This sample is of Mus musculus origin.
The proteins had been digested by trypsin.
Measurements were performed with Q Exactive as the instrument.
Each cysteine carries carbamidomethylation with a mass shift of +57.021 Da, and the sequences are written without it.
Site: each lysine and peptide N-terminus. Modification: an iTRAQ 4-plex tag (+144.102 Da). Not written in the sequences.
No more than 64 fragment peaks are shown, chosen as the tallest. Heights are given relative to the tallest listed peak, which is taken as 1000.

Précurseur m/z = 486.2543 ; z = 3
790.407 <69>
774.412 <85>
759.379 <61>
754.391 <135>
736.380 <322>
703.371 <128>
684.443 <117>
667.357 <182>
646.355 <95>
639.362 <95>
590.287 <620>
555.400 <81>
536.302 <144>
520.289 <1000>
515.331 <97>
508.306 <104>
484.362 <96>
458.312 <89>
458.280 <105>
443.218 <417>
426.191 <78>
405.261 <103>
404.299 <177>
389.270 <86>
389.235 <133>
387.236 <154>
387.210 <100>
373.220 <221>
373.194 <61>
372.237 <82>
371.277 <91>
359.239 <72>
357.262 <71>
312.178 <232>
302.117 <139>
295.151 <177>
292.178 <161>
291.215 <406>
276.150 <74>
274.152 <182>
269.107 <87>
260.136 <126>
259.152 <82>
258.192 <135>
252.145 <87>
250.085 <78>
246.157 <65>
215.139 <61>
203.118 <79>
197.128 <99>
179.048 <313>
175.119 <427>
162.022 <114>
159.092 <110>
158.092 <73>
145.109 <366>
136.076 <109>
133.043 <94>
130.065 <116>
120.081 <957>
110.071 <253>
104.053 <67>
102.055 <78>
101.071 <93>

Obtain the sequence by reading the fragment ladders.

Precursor at m/z 486.2543 and 3+, hence neutral mass 1455.741 Da.

y series read C-terminus first; origin at water plus a proton (19.018):
y1 175.119: +156.101 = R
y2 312.178: +137.059 = H
y3 443.218: +131.040 = M
y4 590.287: +147.069 = F
y5 703.371: +113.084 = L/I
y6 790.407: +87.036 = S
From: last y ion; to: whole peptide (MH+); difference: 666.34 = a gap of unknown composition

Here is the b series, read from the N-terminus and starting from a proton (1.007):
b1 292.178: +291.171 = F with the terminal +144.10
b2 405.261: +113.083 = L/I
b3 520.289: +115.028 = D
b4 667.357: +147.068 = F
b5 754.391: +87.034 = S

For the matched peptide, FLDFSLFMHR, the calculated mass is 1455.745 Da. Telling L from I takes more than these masses.

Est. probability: 99%
Fragment matches:
M immonium	104.053
H immonium	110.071
F immonium	120.081
cleaved tag	145.109
y1-NH3	158.092
y1	175.119
internal MH	269.107
b1	292.178
y2-NH3	295.151
y2	312.178
b2	405.261
y3-NH3	426.191
y3	443.218
b3	520.289
y4	590.287
a4	639.362
b4	667.357
y5	703.371
b5-H2O	736.380
b5	754.391
y6	790.407